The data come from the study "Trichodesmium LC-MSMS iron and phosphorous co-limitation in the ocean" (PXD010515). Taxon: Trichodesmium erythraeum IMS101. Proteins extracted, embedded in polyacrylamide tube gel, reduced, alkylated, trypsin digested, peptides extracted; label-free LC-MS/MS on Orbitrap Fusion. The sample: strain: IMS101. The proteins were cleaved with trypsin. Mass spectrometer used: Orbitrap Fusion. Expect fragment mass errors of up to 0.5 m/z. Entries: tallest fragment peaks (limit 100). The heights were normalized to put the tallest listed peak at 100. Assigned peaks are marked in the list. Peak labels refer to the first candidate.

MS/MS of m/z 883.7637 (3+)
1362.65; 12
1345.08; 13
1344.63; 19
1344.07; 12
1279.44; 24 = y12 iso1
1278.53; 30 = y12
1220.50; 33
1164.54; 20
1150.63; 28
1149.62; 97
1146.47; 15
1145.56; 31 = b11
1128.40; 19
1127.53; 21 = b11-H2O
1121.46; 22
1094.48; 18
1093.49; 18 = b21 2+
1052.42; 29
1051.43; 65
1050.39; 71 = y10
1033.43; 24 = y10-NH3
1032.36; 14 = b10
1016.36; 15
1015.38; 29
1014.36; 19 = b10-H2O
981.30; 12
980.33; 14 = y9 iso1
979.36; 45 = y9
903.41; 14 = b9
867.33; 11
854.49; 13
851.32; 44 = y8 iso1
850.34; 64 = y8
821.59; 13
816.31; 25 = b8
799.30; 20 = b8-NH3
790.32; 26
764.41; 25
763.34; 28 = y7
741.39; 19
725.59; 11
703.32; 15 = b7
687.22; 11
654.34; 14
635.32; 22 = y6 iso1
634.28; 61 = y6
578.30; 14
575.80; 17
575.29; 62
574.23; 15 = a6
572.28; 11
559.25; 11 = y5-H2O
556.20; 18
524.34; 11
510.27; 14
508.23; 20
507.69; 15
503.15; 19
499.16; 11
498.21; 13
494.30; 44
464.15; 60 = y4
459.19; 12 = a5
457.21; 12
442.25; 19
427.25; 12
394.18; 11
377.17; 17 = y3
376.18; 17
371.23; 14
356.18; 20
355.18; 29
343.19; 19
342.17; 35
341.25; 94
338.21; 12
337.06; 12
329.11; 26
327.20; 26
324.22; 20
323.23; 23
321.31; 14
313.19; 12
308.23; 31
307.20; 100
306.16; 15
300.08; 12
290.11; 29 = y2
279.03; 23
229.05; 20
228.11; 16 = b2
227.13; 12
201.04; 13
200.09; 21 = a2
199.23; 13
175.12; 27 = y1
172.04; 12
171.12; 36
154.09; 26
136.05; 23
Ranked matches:
1) NLGDSDTLSELLIDIAESEGISSDR, probability 99%
Formula: C109H181N29O47
Theoretical neutral mass: 2648.2665 Da
Bond coverage: 16 of 24
Observed mass: 2648.269 Da
Residues whose order the peaks leave open: N1-L2, G3-T7, D14-I15, G20-I21